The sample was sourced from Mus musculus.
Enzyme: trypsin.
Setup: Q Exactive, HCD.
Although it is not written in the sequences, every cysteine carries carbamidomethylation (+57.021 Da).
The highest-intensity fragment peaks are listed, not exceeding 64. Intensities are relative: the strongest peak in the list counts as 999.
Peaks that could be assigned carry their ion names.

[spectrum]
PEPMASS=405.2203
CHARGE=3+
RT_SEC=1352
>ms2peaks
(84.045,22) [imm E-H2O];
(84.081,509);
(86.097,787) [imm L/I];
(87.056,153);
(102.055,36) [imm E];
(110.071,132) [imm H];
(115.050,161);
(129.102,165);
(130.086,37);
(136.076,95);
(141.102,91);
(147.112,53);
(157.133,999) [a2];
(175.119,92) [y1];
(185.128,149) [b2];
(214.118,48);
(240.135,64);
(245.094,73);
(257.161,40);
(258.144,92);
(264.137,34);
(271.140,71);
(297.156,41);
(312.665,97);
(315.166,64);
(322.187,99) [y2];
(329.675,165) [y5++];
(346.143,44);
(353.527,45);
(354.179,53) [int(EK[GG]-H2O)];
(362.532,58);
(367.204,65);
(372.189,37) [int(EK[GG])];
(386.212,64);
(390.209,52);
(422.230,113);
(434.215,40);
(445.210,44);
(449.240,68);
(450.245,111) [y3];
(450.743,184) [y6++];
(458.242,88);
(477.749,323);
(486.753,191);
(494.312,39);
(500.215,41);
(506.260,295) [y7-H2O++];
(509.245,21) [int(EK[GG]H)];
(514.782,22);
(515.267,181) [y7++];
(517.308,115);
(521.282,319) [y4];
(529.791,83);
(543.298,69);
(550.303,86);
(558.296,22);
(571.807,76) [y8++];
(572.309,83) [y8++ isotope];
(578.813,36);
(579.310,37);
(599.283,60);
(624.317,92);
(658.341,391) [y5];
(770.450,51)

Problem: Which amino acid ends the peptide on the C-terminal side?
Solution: R = arginine.

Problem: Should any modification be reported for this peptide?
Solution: Yes, the peptide carries a diglycine remnant of ubiquitin on K4.

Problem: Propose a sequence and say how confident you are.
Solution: AIEK[GG]HAQFR, probability 99%

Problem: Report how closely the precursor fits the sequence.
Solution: The theoretical value, m/z 405.2194, yields a relative error of +2.2 ppm.

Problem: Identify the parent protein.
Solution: E3 ubiquitin-protein ligase RNF213 (Rnf213, E9Q555), residues 4004 to 4012.

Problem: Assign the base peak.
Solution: At m/z 157.133 the ion is a2, which denotes the first 2 residues (AI), charge 1+, minus CO.